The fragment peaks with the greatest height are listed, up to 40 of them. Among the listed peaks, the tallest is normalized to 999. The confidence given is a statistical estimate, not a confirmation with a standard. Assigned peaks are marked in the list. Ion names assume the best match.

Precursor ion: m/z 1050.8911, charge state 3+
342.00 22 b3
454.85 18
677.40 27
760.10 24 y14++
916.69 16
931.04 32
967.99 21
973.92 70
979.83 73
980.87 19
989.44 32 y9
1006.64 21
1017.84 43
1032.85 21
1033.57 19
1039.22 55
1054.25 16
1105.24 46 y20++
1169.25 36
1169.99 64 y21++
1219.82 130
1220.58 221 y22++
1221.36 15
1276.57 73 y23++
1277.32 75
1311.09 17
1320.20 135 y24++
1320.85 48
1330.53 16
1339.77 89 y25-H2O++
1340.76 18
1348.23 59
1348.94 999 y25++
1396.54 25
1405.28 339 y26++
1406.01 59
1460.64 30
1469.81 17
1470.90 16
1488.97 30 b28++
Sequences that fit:
1) VNQIGSLTETFEAIEMAKKAGYTAVVSHR | 99%
Bond coverage: 10 of 28 | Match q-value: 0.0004 | Taxon: Trichococcus patagoniensis | Measured neutral mass: 3149.651 Da

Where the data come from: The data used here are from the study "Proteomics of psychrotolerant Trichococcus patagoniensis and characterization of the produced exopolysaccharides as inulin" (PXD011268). organism=Trichococcus patagoniensis. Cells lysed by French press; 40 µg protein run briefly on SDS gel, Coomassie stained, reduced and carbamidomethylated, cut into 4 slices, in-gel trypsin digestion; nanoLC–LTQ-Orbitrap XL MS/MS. Experimental condition: strain: DSM 18806T; material: cells; treatment: growth at 0 °C; extract: French press lysate, in-gel tryptic digest; fraction: gel slice c. Peptides were produced with trypsin as the protease. Fragmentation technique: CID. Fragments were measured at unit resolution, so match them within 0.5 m/z.